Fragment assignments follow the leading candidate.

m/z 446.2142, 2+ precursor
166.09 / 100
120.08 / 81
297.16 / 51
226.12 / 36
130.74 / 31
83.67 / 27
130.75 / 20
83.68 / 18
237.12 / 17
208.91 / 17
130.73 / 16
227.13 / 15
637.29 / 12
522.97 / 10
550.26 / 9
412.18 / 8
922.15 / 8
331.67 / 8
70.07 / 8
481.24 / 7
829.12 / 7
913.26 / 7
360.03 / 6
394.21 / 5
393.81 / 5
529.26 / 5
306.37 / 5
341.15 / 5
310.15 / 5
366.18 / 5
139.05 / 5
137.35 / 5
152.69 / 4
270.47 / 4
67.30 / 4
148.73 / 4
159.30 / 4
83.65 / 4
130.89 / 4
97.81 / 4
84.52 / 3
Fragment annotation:
166.09  y1 +F
237.12  y2 +A
226.12  b2 +PQ
297.16  b3 +A
394.21  b4 +P
481.24  b5 +S
550.26  b6-H2O
637.29  b7-H2O
70.07  imm(P)
120.08  imm(F)
Sequence: PQAPSSSAF
Match probability: 0.99
Other contenders: none close
Formula: C39H58N10O14; Matched intensity: 55%; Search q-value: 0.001; Taxon: Homo sapiens; Precursor neutral mass: 890.414 Da

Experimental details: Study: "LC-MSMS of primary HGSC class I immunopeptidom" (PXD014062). Sample species: Homo sapiens. Conditions of this sample: material: ovarian tumor tissue; clinical group: high-grade serous ovarian carcinoma; extract: MHC class I immunoprecipitated peptides (W6/32). These peptides were analyzed without prior protease digestion. Tandem mass spectra were obtained on Q Exactive HF.